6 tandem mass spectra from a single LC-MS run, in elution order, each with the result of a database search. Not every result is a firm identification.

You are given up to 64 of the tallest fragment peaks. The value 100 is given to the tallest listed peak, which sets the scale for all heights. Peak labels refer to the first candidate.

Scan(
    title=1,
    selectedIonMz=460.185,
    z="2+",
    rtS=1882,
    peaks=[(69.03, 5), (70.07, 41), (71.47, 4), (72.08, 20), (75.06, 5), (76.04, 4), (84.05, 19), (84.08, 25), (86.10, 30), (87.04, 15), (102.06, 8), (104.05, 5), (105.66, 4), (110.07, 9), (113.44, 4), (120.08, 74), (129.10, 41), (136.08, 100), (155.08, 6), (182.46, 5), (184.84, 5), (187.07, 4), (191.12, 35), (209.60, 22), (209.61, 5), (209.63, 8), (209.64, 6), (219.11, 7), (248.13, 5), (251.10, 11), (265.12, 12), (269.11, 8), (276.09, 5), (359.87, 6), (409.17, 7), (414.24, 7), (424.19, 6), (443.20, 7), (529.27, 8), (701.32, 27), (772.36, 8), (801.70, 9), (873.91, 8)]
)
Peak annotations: none made
Putative peptide: unidentified

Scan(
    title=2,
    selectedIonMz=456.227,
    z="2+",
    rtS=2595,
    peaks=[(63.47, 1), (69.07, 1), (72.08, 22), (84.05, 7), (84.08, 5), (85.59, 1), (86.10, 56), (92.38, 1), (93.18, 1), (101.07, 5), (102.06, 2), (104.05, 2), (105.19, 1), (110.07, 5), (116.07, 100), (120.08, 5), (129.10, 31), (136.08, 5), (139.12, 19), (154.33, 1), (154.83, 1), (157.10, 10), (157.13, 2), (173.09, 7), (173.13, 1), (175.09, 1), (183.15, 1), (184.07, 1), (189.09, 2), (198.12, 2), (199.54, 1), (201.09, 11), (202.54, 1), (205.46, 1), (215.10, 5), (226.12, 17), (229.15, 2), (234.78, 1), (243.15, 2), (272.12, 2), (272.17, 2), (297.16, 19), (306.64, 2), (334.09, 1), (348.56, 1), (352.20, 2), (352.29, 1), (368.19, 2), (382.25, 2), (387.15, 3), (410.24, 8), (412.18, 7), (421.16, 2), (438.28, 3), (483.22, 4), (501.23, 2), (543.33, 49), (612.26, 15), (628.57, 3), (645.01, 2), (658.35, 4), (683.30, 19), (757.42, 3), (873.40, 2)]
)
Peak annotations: 84.05 (Imm-E-H2O), 86.10 (Imm-L/I), 101.07 (Imm-Q), 102.06 (Imm-E), 116.07 (y1), 173.09 (a2), 198.12 (internal PQ-CO), 201.09 (b2), 226.12 (internal PQ), 229.15 (y2), 272.12 (b3), 297.16 (internal PQA), 387.15 (b4), 410.24 (y4-H2O), 412.18 (internal ADPQ), 612.26 (b6), 683.30 (b7)
Putative peptide: AEADPQAIP (highly likely, 95%)
Molecular formula: C39H62N10O15; Calculated mass: 910.4396 Da; Bonds covered: 6 of 8; From protein: Methyl-CpG-binding protein 2 (MECP2, P51608); Protein's organism: Homo sapiens; Order not fixed by the main ion series: A1-E2, P5-Q6

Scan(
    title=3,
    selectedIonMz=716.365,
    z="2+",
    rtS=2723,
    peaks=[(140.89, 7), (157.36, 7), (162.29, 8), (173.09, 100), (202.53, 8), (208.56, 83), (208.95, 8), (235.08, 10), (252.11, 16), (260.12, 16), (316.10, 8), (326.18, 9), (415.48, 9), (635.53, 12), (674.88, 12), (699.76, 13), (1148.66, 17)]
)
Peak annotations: none made
Putative peptide: unknown

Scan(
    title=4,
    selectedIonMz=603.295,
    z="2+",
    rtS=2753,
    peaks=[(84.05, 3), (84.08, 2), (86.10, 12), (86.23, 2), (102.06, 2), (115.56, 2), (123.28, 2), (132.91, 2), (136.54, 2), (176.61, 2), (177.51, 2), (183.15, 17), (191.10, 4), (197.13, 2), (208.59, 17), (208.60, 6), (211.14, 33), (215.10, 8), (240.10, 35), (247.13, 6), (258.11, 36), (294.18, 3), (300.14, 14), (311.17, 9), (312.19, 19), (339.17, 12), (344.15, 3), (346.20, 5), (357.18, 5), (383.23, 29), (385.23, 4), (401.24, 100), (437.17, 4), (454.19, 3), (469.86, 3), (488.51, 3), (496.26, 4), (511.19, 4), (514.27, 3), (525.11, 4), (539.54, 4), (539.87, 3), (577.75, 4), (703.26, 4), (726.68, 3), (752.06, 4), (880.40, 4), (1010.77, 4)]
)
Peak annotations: none made
Putative peptide: none found

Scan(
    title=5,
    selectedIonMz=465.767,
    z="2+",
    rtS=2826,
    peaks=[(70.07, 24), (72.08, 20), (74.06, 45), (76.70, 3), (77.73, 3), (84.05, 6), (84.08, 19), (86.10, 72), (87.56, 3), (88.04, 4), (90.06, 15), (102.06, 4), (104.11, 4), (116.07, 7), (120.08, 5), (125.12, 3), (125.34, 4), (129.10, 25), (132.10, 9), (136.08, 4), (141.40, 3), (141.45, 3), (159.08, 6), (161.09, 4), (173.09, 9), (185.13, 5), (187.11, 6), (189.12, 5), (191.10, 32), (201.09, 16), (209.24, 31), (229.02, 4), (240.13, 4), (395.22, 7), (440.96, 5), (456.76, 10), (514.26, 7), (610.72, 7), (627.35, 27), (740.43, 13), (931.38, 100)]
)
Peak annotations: 74.06 (Imm-T), 84.05 (Imm-E-H2O), 84.08 (Imm-K-NH3), 86.10 (Imm-L/I), 90.06 (y1), 102.06 (Imm-E), 173.09 (y2-H2O), 191.10 (y2), 240.13 (b2-H2O), 456.76 (p-H2O++), 514.26 (b5), 627.35 (b6), 740.43 (b7)
Putative peptide: KENAALLTA (highly likely, 90%)
Molecular formula: C40H71N11O14; Calculated mass: 929.5182 Da; Bonds covered: 4 of 8; From protein: Synaptopodin (SYNPO, Q8N3V7); Protein's organism: Homo sapiens; Order not fixed by the main ion series: K1-A5

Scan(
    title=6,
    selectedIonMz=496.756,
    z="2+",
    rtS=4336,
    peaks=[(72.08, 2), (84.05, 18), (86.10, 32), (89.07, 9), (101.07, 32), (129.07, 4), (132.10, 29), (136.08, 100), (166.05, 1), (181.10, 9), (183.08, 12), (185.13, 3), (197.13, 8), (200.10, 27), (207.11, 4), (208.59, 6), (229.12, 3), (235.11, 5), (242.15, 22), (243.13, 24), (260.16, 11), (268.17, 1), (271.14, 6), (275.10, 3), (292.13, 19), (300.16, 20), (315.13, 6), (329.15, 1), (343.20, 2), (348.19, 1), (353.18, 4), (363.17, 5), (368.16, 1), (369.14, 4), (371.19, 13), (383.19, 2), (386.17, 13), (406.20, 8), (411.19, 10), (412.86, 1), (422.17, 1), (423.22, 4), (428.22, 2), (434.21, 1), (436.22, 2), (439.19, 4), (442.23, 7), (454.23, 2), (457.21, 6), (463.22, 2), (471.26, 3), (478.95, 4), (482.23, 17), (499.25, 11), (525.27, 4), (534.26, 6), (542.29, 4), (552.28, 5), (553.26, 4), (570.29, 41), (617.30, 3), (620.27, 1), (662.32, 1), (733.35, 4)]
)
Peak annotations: 84.05 (Imm-Q-NH3), 86.10 (Imm-L/I), 101.07 (a1), 132.10 (y1), 136.08 (Imm-Y), 183.08 (b2-NH3), 185.13 (internal LA), 200.10 (b2), 207.11 (internal AY-CO), 229.12 (internal DL), 235.11 (internal AY), 242.15 (y2-H2O), 243.13 (y2-NH3), 260.16 (y2), 271.14 (b3), 292.13 (internal YQ), 300.16 (internal ADL), 348.19 (internal LAY), 363.17 (internal AYQ), 368.16 (b4-H2O), 369.14 (b4-NH3), 371.19 (internal AADL), 386.17 (b4), 406.20 (y3-NH3), 423.22 (y3), 463.22 (internal DLAY), 471.26 (a5), 482.23 (b5-NH3), 499.25 (b5), 542.29 (a6), 552.28 (b6-H2O), 553.26 (b6-NH3), 570.29 (b6), 733.35 (b7)
Putative peptide: QAADLAYQL (about even, 55%); or AQADLAYQL (about even, 40%)
More than one peptide fits the precursor and some of the fragments.

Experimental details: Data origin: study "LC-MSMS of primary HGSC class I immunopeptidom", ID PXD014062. The biological material was derived from Homo sapiens. Sample details: material: ovarian tumor tissue; clinical group: high-grade serous ovarian carcinoma; extract: MHC class I immunoprecipitated peptides (W6/32). Digestion protocol: none (no protease). The mass spectrometer was Q Exactive HF.